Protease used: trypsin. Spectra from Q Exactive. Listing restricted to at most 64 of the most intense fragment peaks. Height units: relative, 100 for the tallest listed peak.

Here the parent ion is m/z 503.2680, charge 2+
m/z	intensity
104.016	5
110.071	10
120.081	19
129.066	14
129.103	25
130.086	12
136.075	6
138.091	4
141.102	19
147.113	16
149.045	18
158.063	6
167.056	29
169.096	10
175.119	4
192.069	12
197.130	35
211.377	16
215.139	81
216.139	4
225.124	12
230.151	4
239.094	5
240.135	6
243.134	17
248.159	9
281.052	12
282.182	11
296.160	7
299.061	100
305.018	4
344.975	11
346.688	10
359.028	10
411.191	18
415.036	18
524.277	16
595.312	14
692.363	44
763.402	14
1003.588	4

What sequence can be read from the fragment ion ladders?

For the precursor at m/z 503.2680 in charge state 2+, the neutral mass is 1004.521 Da.

y series read C-terminus first; origin at water plus a proton (19.018):
y1 147.113: +128.095 = K
y2 248.159: +101.046 = T
y3 411.191: +163.032 = M(+31.99)
y4 524.277: +113.086 = L/I
y5 595.312: +71.035 = A
y6 692.363: +97.051 = P
y7 763.402: +71.039 = A
Last y ion to whole peptide (MH+): 242.13 = a gap (could be E + L/I, or K + N, in either order)

What the steps support is {242.13}APALM[+31.9898]TK; they leave the rest open. Mass does not tell L from I, so L stands for either.

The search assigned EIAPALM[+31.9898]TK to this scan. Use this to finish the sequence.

EI weighs 242.127, for the gap of 242.13.
Calculated mass 1004.521 Da; observed 1004.521 Da.

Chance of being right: 90%
Ion assignments: 129.103 y1-H2O+ | 130.086 y1-NH3+ | 147.113 y1+ | 215.139 a2+ | 225.124 b2-H2O+ | 230.151 y2-H2O+ | 240.135 APA internal | 243.134 b2+ | 248.159 y2+ | 282.182 IAP internal | 296.160 b3-H2O+ | 346.688 y6++ | 411.191 y3+ | 524.277 y4+ | 595.312 y5+ | 692.363 y6+ | 763.402 y7+